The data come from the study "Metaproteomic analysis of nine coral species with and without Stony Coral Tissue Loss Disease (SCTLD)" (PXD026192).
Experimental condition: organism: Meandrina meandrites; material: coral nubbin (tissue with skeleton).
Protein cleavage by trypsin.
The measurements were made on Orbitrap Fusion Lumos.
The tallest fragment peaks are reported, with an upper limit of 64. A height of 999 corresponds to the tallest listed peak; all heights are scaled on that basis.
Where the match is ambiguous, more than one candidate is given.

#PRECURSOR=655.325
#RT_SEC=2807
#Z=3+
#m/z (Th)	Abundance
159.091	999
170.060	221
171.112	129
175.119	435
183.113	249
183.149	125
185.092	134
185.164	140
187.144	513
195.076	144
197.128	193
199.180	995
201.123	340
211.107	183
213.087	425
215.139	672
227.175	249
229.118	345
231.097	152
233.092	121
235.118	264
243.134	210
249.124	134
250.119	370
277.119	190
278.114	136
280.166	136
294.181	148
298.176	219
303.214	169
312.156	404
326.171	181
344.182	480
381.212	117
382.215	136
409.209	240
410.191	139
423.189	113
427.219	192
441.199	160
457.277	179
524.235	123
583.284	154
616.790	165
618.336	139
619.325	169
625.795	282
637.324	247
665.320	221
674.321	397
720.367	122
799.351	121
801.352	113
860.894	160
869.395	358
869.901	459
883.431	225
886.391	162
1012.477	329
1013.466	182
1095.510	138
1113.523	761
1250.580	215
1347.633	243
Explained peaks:
mz,ion
199.18,a2
1113.52,y9
869.90,y14++ isotope
175.12,y1
674.32,y11++
869.40,y14++
1012.48,y8
625.80,y10++
227.18,b2
1347.63,y11
883.43,y7
665.32,y11-H2O++
1250.58,y10
619.33,y5
616.79,y10-H2O++
1095.51,y9-H2O
720.37,y6
Top hit: LIFENPHTEYTMEALR - 0.99
Bond coverage: 9 of 15
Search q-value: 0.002
Observed mass: 1962.953 Da